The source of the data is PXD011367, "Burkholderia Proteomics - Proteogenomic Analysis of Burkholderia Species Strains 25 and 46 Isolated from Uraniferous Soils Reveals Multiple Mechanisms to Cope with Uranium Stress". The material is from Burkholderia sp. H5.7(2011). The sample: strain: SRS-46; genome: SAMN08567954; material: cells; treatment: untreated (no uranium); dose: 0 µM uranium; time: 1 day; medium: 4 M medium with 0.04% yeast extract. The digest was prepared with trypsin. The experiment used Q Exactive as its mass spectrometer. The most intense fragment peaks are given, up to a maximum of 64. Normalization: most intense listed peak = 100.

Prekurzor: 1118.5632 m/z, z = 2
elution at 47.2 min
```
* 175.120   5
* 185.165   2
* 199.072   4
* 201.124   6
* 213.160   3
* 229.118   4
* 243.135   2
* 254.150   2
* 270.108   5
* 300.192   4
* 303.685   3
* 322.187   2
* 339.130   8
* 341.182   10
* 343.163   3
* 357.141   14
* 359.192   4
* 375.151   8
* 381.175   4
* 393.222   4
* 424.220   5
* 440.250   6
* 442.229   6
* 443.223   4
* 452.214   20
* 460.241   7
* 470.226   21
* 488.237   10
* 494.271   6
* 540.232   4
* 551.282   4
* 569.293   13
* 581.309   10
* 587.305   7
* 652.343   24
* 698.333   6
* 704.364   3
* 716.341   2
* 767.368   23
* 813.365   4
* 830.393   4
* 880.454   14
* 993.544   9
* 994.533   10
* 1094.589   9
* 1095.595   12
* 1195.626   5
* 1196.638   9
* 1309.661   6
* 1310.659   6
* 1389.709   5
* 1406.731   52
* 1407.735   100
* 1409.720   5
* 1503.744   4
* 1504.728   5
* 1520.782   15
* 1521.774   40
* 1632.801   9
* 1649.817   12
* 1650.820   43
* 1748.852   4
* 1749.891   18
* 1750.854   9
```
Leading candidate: ESASLVENPNTTLIDASTAFR [high]
Precursor mass error: +4.4 ppm
Explained intensity: 53%
Backbone bonds with an ion: 17 of 20
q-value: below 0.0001
Precursor neutral mass: 2235.112 Da
Peak annotations:
- y1 +R, 175.120
- y2 +F, 322.187
- y3 +A, 393.222
- y4 +T, 494.271
- y5 +S, 581.309
- y6 +A, 652.343
- y7 +D, 767.368
- y8 +I, 880.454
- y9 +L, 993.544
- y10 +T, 1094.589
- y11 +T, 1195.626
- y12 +N, 1309.661
- y13 +P, 1406.731
- y14 +N, 1520.782
- y15 +E, 1649.817
- b4, 375.151
- b5 +L, 488.237
- b6 +V, 587.305
- b7 +E, 716.341
- b8 +N, 830.393
- y13-NH3, 1389.709
- y14-NH3, 1503.744
- y15-NH3, 1632.801
- b2-H2O, 199.072
- b3-H2O, 270.108
- b4-H2O, 357.141
- b5-H2O, 470.226
- b6-H2O, 569.293
- b7-H2O, 698.333
- b8-NH3, 813.365
- a5, 460.241
- LV-CO internal, 185.165
- SL internal, 201.124
- LV internal, 213.160
- VE internal, 229.118
- SLV internal, 300.192
- VEN internal, 343.163
- SASL internal, 359.192
- y10 M+1, 1095.595
- y12 M+1, 1310.659